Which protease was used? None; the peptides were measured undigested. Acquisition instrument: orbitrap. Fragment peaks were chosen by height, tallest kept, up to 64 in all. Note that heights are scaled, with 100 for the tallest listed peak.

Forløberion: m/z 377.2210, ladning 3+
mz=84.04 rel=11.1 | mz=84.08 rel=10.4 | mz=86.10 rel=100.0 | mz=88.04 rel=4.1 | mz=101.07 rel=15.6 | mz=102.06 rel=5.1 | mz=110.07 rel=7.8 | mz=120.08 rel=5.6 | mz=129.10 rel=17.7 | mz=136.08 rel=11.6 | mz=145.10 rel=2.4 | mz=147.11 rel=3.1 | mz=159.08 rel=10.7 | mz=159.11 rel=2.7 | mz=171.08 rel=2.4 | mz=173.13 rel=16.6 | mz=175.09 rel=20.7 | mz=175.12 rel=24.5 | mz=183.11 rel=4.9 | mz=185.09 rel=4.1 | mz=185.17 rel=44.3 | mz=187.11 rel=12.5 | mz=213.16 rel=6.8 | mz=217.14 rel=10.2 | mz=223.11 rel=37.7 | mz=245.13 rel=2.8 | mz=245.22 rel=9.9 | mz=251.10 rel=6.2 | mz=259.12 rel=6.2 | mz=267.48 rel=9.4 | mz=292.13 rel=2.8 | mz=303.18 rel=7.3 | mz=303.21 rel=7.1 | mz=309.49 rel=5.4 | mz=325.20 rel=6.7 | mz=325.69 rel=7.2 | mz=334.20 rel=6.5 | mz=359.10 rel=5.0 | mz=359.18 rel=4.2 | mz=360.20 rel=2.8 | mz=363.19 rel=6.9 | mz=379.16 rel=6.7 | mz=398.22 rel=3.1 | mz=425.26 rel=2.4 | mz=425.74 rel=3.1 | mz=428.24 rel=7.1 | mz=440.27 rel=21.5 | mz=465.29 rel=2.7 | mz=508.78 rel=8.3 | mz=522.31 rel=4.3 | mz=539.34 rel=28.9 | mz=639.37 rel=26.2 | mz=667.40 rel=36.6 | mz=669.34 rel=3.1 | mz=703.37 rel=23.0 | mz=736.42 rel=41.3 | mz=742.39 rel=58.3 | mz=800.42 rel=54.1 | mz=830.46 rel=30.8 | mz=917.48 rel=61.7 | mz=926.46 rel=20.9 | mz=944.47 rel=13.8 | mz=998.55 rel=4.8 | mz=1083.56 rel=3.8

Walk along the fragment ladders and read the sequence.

The precursor at m/z 377.2210, charge 3+, has a neutral mass of 1128.641 Da.

Take water plus a proton (19.018) as the start and read the y series from the C-terminus:
y1 175.12: +156.10 = R
y2 303.21: +128.09 = K
y3 440.27: +137.06 = H
y4 539.34: +99.07 = V
y5 667.40: +128.06 = Q
y6 830.46: +163.06 = Y
y7 917.48: +87.02 = S
Final y -> MH+: 212.17 = possibly L/I + V

Sequence with mass gaps: [212.17]SYQVHKR.

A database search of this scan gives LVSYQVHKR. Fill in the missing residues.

212.17 = LV (calculated 212.152)
The peptide's calculated mass is 1128.640 Da.

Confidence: secure, 99%
Fragment matches:
immonium Q-NH3: 84.04
immonium K-NH3: 84.08
immonium L/I: 86.10
immonium Q: 101.07
immonium H: 110.07
immonium Y: 136.08
int(VS-CO): 159.11
y1+: 175.12
a2+: 185.17
int(VS): 187.11
b2+: 213.16
int(SY-CO): 223.11
int(SY): 251.10
int(YQ): 292.13
y2+: 303.21
y5-NH3++: 325.69
y5++: 334.20
int(SYQ): 379.16
y3+: 440.27
y8++: 508.78
y4-NH3+: 522.31
y4+: 539.34
y5+: 667.40
y6+: 830.46
y7+: 917.48
y8-H2O+: 998.55